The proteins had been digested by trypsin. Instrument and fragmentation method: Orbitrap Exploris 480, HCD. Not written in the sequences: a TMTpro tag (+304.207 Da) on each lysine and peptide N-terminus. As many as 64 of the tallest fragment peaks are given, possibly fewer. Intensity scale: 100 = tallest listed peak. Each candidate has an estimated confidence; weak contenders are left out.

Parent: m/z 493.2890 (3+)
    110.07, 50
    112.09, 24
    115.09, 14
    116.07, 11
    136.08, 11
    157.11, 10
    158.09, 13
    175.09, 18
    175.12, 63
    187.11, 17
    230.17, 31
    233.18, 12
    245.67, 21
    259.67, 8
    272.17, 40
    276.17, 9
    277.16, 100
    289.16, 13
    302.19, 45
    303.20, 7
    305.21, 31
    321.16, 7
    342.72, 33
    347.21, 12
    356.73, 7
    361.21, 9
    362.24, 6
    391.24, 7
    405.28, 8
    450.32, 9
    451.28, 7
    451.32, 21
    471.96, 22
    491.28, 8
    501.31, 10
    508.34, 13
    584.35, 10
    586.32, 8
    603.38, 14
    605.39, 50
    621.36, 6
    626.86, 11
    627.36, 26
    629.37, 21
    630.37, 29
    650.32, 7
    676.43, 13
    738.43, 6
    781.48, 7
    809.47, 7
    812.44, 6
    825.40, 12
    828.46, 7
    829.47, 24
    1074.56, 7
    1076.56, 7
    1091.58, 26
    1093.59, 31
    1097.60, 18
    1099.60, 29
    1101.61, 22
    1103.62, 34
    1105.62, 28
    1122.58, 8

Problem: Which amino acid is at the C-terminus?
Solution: That is lysine (K).

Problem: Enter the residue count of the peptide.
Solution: 8 residues in total.

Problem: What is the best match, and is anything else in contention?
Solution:
- GRM(ox)HAPGK (99%)

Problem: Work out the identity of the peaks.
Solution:
y1+	451.32
y2+	508.34
y3+	605.39
y3++	303.20
y4+	676.43
b1+	362.24
b2++	259.67
y7-NH3+	1099.60
b2-NH3+	501.31
b4-CH4SO+	738.43
b5-CH4SO+	809.47
p-CH4SO+++	471.96
Imm-H	110.07
Imm-R-NH3	112.09
tag ion	305.21